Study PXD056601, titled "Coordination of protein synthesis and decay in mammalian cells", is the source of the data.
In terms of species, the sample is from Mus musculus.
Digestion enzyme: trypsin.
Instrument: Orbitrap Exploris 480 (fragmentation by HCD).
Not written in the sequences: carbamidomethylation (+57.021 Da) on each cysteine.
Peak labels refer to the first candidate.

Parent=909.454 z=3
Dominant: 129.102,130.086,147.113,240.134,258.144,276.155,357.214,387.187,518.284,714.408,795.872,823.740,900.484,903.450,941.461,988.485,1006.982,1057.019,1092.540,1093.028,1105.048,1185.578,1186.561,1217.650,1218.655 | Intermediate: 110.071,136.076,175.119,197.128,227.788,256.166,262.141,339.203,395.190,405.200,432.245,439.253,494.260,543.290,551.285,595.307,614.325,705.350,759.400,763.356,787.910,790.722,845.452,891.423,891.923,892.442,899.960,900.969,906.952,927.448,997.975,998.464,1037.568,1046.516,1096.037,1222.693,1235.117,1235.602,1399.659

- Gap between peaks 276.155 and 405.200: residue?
  gap=129.045; residue=glutamate (E); residue mass=129.043

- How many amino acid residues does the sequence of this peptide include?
  Residue count: 22.

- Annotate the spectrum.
  147.113 is y1 +K | 276.155 is y2 +E | 405.200 is y3 +E | 518.284 is y4 +L | 714.408 is y6 +PV | 845.452 is y7 +M | 906.952 is y15++ | 988.485 is y16++ +Y | 1057.019 is y17++ +H | 1092.540 is y18++ +A | 1185.578 is y19++ +W | 790.722 is y19+++ | 1235.117 is y20++ +V | 823.740 is y20+++ | 258.144 is b2 +EK | 357.214 is b3 +V | 543.290 is b4 +W | 614.325 is b5 +A | 891.923 is b14++ | 941.461 is b15++ +V | 1006.982 is b16++ +M | 1105.048 is b18++ +PV | 129.102 is y1-H2O | 130.086 is y1-NH3 | 387.187 is y3-H2O | 240.134 is b2-H2O | 339.203 is b3-H2O | 997.975 is b16-H2O++ | 998.464 is b16-NH3++ | 1046.516 is b17-H2O++ | 1096.037 is b18-H2O++ | 903.450 is p-H2O+++ | 197.128 is int(PV) | 439.253 is int(PVLE) | 110.071 is Imm-H | 136.076 is Imm-Y

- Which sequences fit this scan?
  1. EKVWAHYEERPVEEVMPVLEEK 99%